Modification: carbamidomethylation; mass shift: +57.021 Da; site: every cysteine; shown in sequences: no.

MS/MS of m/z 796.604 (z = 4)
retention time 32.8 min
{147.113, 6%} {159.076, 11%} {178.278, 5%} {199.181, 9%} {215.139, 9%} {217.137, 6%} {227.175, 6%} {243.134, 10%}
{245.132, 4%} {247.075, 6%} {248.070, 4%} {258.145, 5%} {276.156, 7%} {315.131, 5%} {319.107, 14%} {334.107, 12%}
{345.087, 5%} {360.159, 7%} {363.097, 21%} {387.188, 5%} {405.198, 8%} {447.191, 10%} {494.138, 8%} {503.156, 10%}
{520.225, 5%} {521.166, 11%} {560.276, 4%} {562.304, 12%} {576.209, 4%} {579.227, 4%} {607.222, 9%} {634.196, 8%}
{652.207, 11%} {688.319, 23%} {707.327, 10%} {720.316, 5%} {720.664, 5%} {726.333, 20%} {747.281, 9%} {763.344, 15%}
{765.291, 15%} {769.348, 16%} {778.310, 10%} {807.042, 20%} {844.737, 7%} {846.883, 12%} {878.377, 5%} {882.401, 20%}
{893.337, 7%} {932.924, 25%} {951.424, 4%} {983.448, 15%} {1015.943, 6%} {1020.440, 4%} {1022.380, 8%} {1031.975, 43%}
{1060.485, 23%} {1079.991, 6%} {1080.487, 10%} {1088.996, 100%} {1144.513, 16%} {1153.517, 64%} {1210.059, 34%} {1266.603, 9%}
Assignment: SACSDMLLEGGPTTASVREAKEDEEDEEK
Assignment confidence: firm
PTMs: only the fixed ones
Share of listed intensity explained: 90%
Bond coverage: 20 of 28
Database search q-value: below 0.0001
Protein: E3 ubiquitin-protein ligase TRIM37 (TRIM37, O94972)
Residues: 475-503
Precursor neutral mass: 3182.387 Da
Peak annotations: 147.113 = y1 | 276.156 = y2 | 405.198 = y3 | 520.225 = y4 | 778.310 = y6 | 893.337 = y7 | 1022.380 = y8 | 846.883 = y14^2 | 882.401 = y15^2 | 932.924 = y16^2 | 983.448 = y17^2 | 1031.975 = y18^2 | 688.319 = y18^3 | 1060.485 = y19^2 | 707.327 = y19^3 | 1088.996 = y20^2 | 726.333 = y20^3 | 1153.517 = y21^2 | 769.348 = y21^3 | 1210.059 = y22^2 | 807.042 = y22^3 | 1266.603 = y23^2 | 844.737 = y23^3 | 159.076 = b2 | 319.107 = b3 | 521.166 = b5 | 652.207 = b6 | 765.291 = b7 | 878.377 = b8 | 258.145 = y2-H2O | 387.188 = y3-H2O | 1079.991 = y20-H2O^2 | 1080.487 = y20-NH3^2 | 1144.513 = y21-H2O^2 | 503.156 = b5-H2O | 634.196 = b6-H2O | 747.281 = b7-H2O | 199.181 = internal LL-CO | 215.139 = internal LE-CO | 217.137 = internal ML-CO | 227.175 = internal LL | 243.134 = internal LE | 245.132 = internal ML | 247.075 = internal DM | 248.070 = internal CS | 334.107 = internal SDM | 345.087 = internal CSD-H2O | 360.159 = internal DML | 363.097 = internal CSD | 447.191 = internal SDML | 494.138 = internal CSDM

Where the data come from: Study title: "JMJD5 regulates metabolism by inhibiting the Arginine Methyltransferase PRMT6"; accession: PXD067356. Species listed for the study: Homo sapiens and Mus musculus. Sample conditions: genotype: JMJD5 wild type. Digestion of the proteins employed trypsin. MS2 spectra: HCD, acquired on Orbitrap Fusion Lumos.